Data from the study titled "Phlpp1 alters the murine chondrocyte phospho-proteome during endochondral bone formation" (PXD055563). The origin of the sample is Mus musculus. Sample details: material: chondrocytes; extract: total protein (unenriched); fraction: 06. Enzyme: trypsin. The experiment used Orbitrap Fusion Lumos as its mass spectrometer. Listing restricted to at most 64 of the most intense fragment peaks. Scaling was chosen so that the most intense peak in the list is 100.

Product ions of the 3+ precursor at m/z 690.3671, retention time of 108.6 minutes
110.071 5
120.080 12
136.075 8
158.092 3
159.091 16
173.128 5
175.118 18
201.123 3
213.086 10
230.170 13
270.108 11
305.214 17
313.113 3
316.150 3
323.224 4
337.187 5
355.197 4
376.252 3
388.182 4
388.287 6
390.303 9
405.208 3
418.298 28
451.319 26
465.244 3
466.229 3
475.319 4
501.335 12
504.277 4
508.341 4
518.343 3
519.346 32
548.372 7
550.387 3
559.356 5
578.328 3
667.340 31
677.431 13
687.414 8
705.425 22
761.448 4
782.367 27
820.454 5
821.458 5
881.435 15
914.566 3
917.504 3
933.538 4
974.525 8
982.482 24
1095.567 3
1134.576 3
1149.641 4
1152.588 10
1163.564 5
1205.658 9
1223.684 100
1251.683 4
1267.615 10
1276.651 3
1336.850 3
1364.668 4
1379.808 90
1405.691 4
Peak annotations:
y1+	175.118
y3+	405.208
y4+	504.277
y5+	667.340
y6+	782.367
y7+	881.435
y8+	982.482
y9+	1095.567
y10+	1152.588
y11+	1267.615
y12+	1364.668
b1+	418.298
b2+	519.346
b3+	705.425
b5+	917.504
b6+	974.525
y1-NH3+	158.092
y3-NH3+	388.182
y10-H2O+	1134.576
b2-H2O+	501.335
b3-H2O+	687.414
a1+	390.303
a3+	677.431
TV-CO internal	173.128
TV internal	201.123
PN[+0.9840] internal	213.086
PN[+0.9840]G internal	270.108
TVD internal	316.150
Y immonium	136.075
W immonium	159.091
whole tag	305.214
Best match: [+304.2071]-ITWPN[+0.9840]GLTVDYVTER
Confidence in the match: confident
Molecular formula: C88[13C]7H146N20[15N]2O29; Calculated mass: 2068.0802 Da; Precursor error: -0.3 ppm; Matched intensity: 51%; From protein: Prolow-density lipoprotein receptor-related protein 1 (Lrp1, Q91ZX7); Residues: 3189-3203; Taxon: Mus musculus; Observed mass: 2068.079 Da